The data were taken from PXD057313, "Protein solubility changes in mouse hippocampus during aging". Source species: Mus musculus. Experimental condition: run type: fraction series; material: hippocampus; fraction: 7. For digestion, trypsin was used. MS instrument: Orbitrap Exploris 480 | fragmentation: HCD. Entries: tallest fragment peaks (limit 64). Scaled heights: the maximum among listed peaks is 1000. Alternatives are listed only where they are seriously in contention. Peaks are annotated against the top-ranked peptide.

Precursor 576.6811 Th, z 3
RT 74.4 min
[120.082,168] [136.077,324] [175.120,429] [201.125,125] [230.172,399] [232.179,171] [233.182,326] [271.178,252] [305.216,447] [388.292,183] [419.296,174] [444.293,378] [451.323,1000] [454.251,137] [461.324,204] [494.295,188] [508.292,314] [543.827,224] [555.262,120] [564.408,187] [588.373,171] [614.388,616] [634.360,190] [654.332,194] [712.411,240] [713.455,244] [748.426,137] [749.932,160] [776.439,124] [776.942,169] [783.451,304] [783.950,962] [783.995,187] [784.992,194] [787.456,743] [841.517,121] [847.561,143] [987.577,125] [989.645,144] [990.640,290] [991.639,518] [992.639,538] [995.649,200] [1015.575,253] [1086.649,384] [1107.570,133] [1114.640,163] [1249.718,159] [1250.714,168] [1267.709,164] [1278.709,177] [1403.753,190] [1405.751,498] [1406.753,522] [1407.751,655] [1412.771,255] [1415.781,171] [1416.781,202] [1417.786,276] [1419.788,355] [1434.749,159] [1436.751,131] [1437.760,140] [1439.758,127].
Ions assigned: 451.323 y1 +K(tmtpro) | 614.388 y2 +Y | 713.455 y3 +V | 841.517 y4 +Q | 1267.709 y8 | 634.360 y8 2+ | 461.324 b1 +(tmtpro)-R | 1015.575 b6 | 508.292 b6 2+ | 1114.640 b7 +V | 271.178 b2-NH3 2+ | 987.577 a6 | 1086.649 a7 | 555.262 int(PPMTQ) | 654.332 int(PPMTQV) | 136.077 Y immonium | 305.216 whole tag
Proposed sequence: (tmtpro)-RPPMTQVYK(tmtpro) 0.98
Formula: C66[13C]14H132N16[15N]4O19S
Calculated monoisotopic mass: 1727.0049 Da
Intensity explained: 29%
Bond coverage: 5 of 8
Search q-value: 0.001
Order not fixed by the main ion series: P2-T5